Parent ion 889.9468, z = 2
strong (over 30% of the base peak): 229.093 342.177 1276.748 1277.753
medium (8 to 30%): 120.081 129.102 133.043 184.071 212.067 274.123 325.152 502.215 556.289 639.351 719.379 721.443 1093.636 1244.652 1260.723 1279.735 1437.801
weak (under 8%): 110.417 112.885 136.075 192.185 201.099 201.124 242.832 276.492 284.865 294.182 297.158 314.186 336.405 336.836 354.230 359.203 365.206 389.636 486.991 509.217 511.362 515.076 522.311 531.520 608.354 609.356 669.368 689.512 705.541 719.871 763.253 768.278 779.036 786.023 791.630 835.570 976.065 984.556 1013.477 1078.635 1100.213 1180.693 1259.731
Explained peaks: y2 294.182; y12++ 639.351; b2 229.093; b3 342.177; b4 502.215; y1-H2O 129.102; b2-NH3 212.067; b3-NH3 325.152; a2 201.099; a3 314.186; immonium F 120.081; immonium C(cam) 133.043
Interpretation: NNLC[Carbamidomethyl]PSGSN[Deamidated]IISNLFK
Chance of being right: 35%
Competing matches: NNLC[Carbamidomethyl]PSGSNIISNLFK picked at isotope +1, 30%; NNLC[Carbamidomethyl]PSGSNIISN[Deamidated]LFK, 25%
Protein match: CD81 antigen (CD81, P60033) | Organism: Homo sapiens

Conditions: The sample was sourced from Homo sapiens. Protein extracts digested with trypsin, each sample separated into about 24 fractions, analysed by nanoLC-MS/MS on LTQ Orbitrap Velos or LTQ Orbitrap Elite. Enzymatic digestion was performed using trypsin. Peptide fragmentation: HCD.